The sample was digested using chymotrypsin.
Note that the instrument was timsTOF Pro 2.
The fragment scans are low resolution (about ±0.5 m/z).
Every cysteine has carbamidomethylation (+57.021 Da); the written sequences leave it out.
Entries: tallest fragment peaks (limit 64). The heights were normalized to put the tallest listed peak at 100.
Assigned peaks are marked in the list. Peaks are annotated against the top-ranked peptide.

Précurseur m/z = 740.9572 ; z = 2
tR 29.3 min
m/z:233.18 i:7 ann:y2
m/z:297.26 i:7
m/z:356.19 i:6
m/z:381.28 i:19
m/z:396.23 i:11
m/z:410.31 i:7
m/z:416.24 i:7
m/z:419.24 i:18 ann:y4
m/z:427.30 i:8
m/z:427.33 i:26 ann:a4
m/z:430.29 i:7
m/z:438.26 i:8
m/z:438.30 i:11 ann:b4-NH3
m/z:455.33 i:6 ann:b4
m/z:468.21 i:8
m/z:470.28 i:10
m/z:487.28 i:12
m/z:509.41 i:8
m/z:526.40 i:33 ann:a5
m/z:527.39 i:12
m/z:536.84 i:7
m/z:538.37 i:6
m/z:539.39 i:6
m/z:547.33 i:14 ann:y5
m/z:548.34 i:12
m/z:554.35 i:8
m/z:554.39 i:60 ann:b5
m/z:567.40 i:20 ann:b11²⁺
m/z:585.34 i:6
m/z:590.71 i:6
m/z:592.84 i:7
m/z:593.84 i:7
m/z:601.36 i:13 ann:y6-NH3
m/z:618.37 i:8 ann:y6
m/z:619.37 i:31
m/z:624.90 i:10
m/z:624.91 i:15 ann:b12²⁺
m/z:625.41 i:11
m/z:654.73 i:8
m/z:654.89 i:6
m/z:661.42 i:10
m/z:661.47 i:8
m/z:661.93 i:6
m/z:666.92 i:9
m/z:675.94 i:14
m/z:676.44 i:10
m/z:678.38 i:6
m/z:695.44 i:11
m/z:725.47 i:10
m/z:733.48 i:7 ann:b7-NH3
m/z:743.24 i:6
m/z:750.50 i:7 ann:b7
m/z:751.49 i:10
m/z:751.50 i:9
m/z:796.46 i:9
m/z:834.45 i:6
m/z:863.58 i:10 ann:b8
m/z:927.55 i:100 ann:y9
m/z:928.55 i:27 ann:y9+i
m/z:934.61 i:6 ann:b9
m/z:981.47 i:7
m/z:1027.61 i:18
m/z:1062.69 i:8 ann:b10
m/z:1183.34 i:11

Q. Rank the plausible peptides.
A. KVNIVPVIAKADTL
Match confidence: almost certain, 99%